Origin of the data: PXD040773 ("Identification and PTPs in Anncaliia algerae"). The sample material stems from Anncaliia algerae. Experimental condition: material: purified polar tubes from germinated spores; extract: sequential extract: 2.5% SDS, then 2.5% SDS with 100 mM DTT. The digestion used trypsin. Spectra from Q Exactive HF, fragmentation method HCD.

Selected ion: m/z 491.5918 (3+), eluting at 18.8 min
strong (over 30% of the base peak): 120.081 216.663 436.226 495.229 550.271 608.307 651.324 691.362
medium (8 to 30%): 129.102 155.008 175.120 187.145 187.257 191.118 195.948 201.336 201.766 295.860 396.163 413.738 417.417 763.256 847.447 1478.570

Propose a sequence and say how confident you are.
{"SNHGVITLTNFNR": "99%"}

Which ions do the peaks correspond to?
175.120 → y1
436.226 → y3
550.271 → y4
651.324 → y5
396.163 → b4
495.229 → b5
608.307 → b6
847.447 → y7-H2O
691.362 → b7-H2O
120.081 → immonium F